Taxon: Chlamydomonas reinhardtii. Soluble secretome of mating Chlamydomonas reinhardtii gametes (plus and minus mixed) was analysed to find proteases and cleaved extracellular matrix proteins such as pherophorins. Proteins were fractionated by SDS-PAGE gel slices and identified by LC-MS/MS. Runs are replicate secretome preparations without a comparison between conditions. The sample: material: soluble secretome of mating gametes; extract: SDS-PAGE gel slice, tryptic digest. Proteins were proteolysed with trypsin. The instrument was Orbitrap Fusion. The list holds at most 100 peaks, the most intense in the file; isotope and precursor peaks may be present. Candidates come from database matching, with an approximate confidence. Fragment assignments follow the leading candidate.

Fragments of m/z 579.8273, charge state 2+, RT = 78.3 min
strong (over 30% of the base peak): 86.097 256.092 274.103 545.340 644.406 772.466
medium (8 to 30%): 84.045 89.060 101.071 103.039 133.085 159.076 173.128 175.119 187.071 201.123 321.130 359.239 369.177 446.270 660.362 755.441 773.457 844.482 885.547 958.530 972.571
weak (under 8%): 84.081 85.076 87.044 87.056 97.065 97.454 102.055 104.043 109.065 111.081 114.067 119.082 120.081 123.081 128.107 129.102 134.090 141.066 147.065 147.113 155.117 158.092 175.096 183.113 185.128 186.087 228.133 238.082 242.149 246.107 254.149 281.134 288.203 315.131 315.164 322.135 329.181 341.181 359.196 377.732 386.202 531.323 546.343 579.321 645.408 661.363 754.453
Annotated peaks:
y1	175.12
y3	359.24
y5	531.32
y6	660.36
y7	773.46
y8	844.48
y9	958.53
b2	201.12
b3	315.16
b4	386.20
y1-17	158.09
y7-18	755.44
b2-18	183.11
b4-17	369.18
a2	173.13
imm E-18	84.05
imm L/I	86.10
imm N	87.06
imm E	102.06
y6 isotope	661.36
First choice: VTNALETALAR
Est. probability: 0.99
Chemical formula: C49H87N15O17
Error: -0.3 ppm
From protein: Ataxin-3 homolog (CHLRE_11g475450v5, A0A2K3D8A4)